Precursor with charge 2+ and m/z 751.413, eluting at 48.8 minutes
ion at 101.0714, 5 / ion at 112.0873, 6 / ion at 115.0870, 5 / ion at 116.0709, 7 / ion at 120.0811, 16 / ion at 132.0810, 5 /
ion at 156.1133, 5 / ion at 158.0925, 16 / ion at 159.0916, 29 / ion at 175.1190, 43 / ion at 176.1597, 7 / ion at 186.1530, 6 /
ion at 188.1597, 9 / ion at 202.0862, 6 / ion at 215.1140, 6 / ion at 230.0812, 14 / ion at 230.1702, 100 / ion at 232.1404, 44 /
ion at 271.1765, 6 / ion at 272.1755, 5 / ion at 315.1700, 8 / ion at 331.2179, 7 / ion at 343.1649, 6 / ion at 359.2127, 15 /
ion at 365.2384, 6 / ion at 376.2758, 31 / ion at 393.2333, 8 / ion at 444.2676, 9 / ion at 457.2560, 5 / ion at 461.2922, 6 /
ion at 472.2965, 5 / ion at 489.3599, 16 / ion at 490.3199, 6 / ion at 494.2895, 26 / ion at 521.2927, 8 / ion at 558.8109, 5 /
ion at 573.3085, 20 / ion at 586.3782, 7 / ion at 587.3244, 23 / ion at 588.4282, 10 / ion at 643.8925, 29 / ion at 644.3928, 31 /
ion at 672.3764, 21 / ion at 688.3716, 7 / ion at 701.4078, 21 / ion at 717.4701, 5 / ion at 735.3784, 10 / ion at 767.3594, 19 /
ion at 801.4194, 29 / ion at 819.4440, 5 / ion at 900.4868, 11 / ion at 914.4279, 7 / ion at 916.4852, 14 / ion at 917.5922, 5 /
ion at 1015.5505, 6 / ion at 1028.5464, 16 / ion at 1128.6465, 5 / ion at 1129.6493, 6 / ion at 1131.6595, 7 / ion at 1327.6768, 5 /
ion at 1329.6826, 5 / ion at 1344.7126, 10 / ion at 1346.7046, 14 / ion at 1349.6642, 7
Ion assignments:
175.12	y1
701.41	y5
573.31	b2
672.38	b3
801.42	b4
900.49	b5
1028.55	b6
158.09	y1-NH3
271.18	y2-NH3
457.26	y3-NH3
101.07	immonium Q
112.09	immonium R-NH3
159.09	immonium W
230.17	whole tag
Possible peptides: {"(+229.16)-DK(+100.02)VEVQWLR": "fairly high"}
Modifications: a TMT 6/10/11-plex tag on the N-terminus and succinylation on K2; Bonds covered: 6 of 8; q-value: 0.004; Residues the ladder does not order: D1-K2, W7-L8

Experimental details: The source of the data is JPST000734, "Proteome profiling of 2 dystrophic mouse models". The sample was obtained from Mus musculus. Recorded for this sample: strain: C57BL/6 background; material: tibialis anterior muscle; health: mixed: healthy and Duchenne muscular dystrophy models; multiplexed genotypes: wild type, mdx, mdx52 (3 mice each); fraction: IEF fraction 24. Proteolytic enzyme: trypsin. Mass spectrometer: Q Exactive. Fragmentation method: HCD.